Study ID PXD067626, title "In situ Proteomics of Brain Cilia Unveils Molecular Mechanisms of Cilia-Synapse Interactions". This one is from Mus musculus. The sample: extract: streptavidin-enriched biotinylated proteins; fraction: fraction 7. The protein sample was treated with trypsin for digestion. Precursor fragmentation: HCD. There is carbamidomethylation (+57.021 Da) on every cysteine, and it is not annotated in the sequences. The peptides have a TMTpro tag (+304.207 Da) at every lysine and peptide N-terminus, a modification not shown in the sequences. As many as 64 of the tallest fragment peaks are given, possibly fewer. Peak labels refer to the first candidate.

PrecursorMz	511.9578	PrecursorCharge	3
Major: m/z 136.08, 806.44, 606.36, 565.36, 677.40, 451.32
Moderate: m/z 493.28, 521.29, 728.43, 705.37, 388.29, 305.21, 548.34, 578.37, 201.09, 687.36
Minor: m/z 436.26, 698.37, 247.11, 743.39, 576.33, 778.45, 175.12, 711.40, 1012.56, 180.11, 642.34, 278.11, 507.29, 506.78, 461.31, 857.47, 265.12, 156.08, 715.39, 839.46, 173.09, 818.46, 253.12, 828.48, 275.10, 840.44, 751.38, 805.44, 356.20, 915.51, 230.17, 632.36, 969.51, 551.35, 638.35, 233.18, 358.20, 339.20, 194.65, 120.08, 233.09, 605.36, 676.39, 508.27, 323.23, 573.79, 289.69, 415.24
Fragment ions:
ion	m/z
y1 +K	451.32
y2 +N	565.36
y3 +Y	728.43
y4 +E	857.47
b1 +M	436.26
b2 +G	493.28
b3 +I	606.36
b4 +A	677.40
b5 +E	806.44
b6 +Y	969.51
y2-NH3	548.34
y3-NH3	711.40
y3-NH3^2+	356.20
y4-H2O	839.46
y4-NH3	840.44
a3	578.37
a5	778.45
int(AE-CO)	173.09
int(AE)	201.09
int(YN)	278.11
Y immonium	136.08
cleaved tag	305.21
Peptide call: MGIAEYNK
ID confidence: firm
Also possible: n/a
Precursor error: -0.1 ppm
Bonds covered: 7 of 7
Protein match: Isoleucine--tRNA ligase, cytoplasmic (Iars1, Q8BU30)
Residues: 111-118
Taxon: Mus musculus
Precursor neutral mass: 1532.852 Da